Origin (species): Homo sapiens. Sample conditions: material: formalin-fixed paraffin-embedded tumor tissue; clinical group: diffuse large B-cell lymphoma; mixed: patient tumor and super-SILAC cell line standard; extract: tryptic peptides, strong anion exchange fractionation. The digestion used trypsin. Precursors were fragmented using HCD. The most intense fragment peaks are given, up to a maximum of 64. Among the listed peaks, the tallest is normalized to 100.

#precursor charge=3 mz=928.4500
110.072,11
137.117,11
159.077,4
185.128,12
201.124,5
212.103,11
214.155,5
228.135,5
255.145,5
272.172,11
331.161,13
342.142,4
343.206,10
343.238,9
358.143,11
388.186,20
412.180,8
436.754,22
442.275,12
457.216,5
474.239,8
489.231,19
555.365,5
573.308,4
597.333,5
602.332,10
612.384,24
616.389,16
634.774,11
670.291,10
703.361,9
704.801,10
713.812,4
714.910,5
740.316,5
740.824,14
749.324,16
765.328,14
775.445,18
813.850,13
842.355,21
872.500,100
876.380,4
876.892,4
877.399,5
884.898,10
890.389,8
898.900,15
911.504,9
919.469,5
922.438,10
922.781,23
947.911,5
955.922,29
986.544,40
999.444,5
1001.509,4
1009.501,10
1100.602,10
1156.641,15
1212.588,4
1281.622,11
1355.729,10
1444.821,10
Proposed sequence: TGSGGPGNHPHGPDASAEGLNPYGLVAPR with an M+1 precursor (0.90)
PTMs: none | Elemental formula: C119H180N38O40 | Calculated mass: 2781.3219 Da | Source protein: Fermitin family homolog 3 (FERMT3, Q86UX7) | Species: Homo sapiens
Labelled peaks:
110.072: immonium H
159.077: b2
212.103: int NP
228.135: int LN
255.145: y2-NH3
272.172: y2
342.142: b5-H2O
343.206: y3
436.754: y8²⁺
442.275: y4
555.365: y5
612.384: y6
634.774: b14²⁺
670.291: b15²⁺
704.801: b16-H2O²⁺
713.812: b16²⁺
740.316: b17-H2O²⁺
740.824: b17-NH3²⁺
749.324: b17²⁺
765.328: b9
775.445: y7
813.850: b18²⁺
842.355: b19²⁺
872.500: y8
890.389: b20-NH3²⁺
898.900: b20²⁺
922.438: precursor-NH3³⁺
955.922: b21²⁺
986.544: y9
999.444: b11
1009.501: y20²⁺
1156.641: y11